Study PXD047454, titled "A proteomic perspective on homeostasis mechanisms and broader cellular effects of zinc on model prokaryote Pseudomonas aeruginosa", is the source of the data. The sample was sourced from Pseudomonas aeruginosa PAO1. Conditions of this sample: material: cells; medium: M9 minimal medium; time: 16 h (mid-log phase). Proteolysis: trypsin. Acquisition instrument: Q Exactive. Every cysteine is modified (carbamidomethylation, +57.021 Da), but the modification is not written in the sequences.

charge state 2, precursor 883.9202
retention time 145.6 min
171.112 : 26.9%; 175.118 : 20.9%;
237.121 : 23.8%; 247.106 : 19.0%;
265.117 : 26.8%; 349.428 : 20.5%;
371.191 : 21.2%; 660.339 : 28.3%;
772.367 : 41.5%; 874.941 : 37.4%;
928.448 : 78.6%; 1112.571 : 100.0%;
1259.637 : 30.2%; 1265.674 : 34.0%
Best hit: YTDQFALGVHMDLEK
Estimated probability: 0.90
Other candidates: n/a
PTMs: none | Elemental formula: C79H119N19O25S | Calculated monoisotopic mass: 1765.8345 Da | Precursor mass error: -4.9 ppm | Matched intensity: 68% | Cleavages seen: 5 of 14 | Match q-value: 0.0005
Fragment annotation:
mz,ion
171.112,int. LG
237.121,a2
247.106,b2-H2O
265.117,b2
772.367,y6
928.448,y8
1112.571,y10
1259.637,y11